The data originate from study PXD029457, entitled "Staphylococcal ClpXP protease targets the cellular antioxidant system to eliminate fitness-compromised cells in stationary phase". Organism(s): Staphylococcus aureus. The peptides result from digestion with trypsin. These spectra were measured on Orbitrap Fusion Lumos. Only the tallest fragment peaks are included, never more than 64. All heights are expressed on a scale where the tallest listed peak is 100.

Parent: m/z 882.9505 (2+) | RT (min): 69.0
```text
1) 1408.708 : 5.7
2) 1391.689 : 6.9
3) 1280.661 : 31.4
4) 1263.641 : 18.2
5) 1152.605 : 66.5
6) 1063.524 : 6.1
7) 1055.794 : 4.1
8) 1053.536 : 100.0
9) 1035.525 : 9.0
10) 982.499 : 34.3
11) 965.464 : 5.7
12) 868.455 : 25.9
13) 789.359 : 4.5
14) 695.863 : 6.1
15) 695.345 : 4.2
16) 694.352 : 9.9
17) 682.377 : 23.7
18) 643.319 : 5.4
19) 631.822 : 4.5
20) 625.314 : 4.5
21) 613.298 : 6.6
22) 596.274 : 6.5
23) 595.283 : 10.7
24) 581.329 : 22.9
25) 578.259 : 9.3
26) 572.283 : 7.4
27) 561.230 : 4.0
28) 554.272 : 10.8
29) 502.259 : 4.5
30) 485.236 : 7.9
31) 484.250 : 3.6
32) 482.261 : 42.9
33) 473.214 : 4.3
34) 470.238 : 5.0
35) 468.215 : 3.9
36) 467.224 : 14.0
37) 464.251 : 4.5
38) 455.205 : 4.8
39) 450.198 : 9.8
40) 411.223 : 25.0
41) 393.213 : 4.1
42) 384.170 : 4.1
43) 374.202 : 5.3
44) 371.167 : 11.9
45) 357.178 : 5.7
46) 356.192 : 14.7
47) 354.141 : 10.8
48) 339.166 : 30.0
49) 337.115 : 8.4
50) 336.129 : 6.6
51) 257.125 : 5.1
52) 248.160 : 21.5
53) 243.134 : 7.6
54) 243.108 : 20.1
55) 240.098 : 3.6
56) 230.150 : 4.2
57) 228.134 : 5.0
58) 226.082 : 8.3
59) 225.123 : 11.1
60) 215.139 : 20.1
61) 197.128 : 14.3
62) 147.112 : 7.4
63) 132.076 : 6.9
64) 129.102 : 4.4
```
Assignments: {"147.112": "y1", "248.160": "y2", "411.223": "y3", "482.261": "y4", "581.329": "y5", "682.377": "y6", "868.455": "y7", "982.499": "y8", "1053.536": "y9", "1152.605": "y10", "1280.661": "y11", "243.134": "b2", "357.178": "b3", "485.236": "b4", "613.298": "b5", "129.102": "y1-H2O", "230.150": "y2-H2O", "393.213": "y3-H2O", "464.251": "y4-H2O", "965.464": "y8-NH3", "1035.525": "y9-H2O", "1263.641": "y11-NH3", "1391.689": "y12-NH3", "695.863": "y12-H2O++", "225.123": "b2-H2O", "339.166": "b3-H2O", "467.224": "b4-H2O", "595.283": "b5-H2O", "694.352": "b6-H2O", "215.139": "a2", "228.134": "int(LN)", "243.108": "int(NQ)", "257.125": "int(QQ)", "356.192": "int(LNQ)", "371.167": "int(NQQ)", "470.238": "int(NQQV)", "473.214": "int(ANWT)", "484.250": "int(LNQQ)"}
Proposed peptide: ELNQQVANWTVAYTK (almost certain, 99%)
Calculated mass: 1763.8842 Da
Precursor mass error: +1.2 ppm
Intensity explained: 80%
Bonds covered: 13 of 14
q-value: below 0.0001